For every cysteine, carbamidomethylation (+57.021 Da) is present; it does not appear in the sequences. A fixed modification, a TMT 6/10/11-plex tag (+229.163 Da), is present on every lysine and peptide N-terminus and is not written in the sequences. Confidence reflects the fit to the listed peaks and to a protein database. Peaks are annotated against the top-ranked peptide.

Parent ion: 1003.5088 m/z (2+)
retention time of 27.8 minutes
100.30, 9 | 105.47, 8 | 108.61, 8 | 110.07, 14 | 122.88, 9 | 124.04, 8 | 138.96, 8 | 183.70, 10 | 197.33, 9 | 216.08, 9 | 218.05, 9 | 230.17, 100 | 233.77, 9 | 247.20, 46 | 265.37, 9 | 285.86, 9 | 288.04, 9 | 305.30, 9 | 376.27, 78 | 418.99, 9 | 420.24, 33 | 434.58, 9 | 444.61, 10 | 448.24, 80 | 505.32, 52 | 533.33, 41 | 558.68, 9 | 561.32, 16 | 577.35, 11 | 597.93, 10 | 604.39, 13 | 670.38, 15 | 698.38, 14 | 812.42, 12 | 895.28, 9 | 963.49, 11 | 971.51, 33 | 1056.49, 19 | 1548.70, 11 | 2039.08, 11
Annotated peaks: y1+ = 376.27, y2+ = 505.32, y3+ = 604.39, b1+ = 448.24, b2+ = 561.32, b3+ = 698.38, b4+ = 812.42, b6+ = 1056.49, a1+ = 420.24, a2+ = 533.33, a3+ = 670.38, precursor-CH4SO++ = 971.51, imm(H) = 110.07, whole tag = 230.17
Top candidate: W(diox)LHNEDQM(ox)AVEK
Posterior probability: 0.90
Next best: none
Calculated monoisotopic mass: 2004.9981 Da; Error: +2.5 ppm; Share of listed intensity explained: 65%; Cleavages seen: 8 of 11; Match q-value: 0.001; Protein match: Transaldolase (Taldo1, Q93092); Protein positions: 296-307; Protein's organism: Mus musculus; Observed mass: 2005.003 Da; Residues the ladder does not order: E5-D6, Q7-A9

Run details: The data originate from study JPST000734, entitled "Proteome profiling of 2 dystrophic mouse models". The analysed material came from Mus musculus. Sample conditions: strain: C57BL/6 background; material: tibialis anterior muscle; health: mixed: healthy and Duchenne muscular dystrophy models; time: 80 weeks of age; multiplexed genotypes: wild type, mdx, mdx52 (3 mice each); fraction: IEF fraction 62. Digestion: trypsin. The instrument in this experiment was Q Exactive; ions were fragmented by HCD.